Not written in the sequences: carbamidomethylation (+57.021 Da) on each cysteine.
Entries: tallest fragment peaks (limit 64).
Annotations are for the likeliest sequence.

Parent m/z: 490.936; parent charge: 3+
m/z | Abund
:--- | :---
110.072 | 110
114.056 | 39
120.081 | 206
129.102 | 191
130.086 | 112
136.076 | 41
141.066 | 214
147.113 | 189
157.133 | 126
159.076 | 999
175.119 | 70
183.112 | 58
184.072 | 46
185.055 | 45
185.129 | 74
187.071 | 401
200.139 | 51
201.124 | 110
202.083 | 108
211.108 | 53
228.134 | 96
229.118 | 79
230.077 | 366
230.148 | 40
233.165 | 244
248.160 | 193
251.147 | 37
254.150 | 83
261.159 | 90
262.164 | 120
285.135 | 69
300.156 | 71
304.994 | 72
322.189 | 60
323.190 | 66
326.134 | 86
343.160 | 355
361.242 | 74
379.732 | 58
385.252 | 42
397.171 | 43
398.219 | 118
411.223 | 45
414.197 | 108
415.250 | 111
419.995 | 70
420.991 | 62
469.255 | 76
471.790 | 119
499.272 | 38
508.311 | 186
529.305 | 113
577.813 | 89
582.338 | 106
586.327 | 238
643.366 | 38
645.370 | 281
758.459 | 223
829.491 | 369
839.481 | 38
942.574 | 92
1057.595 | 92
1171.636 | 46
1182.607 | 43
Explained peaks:
mz,ion
110.072,imm H
120.081,imm F
129.102,y1-H2O
130.086,y1-NH3
147.113,y1
157.133,internal-AI-CO
159.076,a2
185.129,internal-AI
187.071,b2
200.139,internal-IN-CO
201.124,internal-DL-CO
202.083,internal-ND-CO
228.134,internal-IN
229.118,internal-DL
230.077,internal-ND
230.148,y2-H2O
233.165,internal-FL-CO
248.160,y2
261.159,internal-FL
285.135,internal-HF
300.156,b3
322.189,internal-ALH
323.190,y5^2+
343.160,internal-IND
361.242,y3
379.732,y6^2+
397.171,b4-NH3
398.219,internal-LHF
414.197,b4
415.250,y7^2+
469.255,internal-ALHF
471.790,y8^2+
508.311,y4
529.305,y9^2+
577.813,y10-NH3^2+
586.327,y10^2+
645.370,y5
758.459,y6
829.491,y7
942.574,y8
1057.595,y9
1171.636,y10
Sequence: DAINDLALHFLTK [99%]
Chemical formula: C67H107N17O20
Share of listed intensity explained: 83%
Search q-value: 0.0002
Precursor neutral mass: 1469.786 Da

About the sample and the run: Proteins were proteolysed with trypsin. Acquired on Q Exactive HF-X with HCD.